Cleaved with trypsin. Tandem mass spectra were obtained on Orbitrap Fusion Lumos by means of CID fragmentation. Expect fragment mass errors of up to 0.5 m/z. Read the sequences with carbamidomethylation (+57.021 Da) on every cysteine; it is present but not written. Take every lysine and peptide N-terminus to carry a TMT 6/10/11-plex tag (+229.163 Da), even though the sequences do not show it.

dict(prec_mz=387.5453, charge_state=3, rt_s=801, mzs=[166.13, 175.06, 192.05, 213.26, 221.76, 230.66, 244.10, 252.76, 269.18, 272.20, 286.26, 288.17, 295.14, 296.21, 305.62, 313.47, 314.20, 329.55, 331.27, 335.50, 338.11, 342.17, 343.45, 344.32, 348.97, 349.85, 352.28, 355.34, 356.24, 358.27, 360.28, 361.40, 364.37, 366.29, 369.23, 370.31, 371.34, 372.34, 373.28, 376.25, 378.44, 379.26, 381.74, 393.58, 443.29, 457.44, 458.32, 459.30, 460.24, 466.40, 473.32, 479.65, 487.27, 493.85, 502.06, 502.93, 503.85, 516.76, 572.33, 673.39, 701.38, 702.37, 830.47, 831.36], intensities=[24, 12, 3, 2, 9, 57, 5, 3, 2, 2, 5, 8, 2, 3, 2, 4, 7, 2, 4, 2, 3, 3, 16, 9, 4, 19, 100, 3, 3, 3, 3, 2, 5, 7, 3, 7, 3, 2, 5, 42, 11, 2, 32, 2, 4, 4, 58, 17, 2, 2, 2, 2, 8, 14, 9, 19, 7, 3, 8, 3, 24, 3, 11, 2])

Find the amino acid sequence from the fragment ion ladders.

The precursor is at m/z 387.5453, its charge is 3+, and its neutral mass is 1159.614 Da.

Here is the b series, read from the N-terminus and starting from a proton (1.007):
b2 458.32: +457.31 = maybe D + L/I, or E + V, or M + P, or N + N, after taking off the terminal +229.16; order not shown
b3 572.33: +114.01 = N
b4 701.38: +129.05 = E
b5 830.47: +129.09 = E
The gap from the last b ion to the whole peptide (MH+, less water) is 312.14, which corresponds to perhaps R + R

So far the sequence reads <gap 457.31>NEE<gap 312.14>, with masses in place of the unread parts.

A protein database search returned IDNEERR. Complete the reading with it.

- [+229.1629]-ID: calculated 457.274, observed 457.31
- RR: calculated 312.202, observed 312.14
Peptide mass: 1159.615 Da (calculated).

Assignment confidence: confident
Explained peaks: y2(2+) (166.13), y1 (175.06), y3(2+) (230.66), y4(2+) (295.14), y2-NH3 (314.20), y2 (331.27), y5(2+) (352.28), precursor-H2O(3+) (381.74), y3-NH3 (443.29), b2 (458.32), b2 M+1 (459.30), b6(2+) (493.85), b3 (572.33), b4 (701.38), b4 M+1 (702.37), b5 (830.47), b5 M+1 (831.36)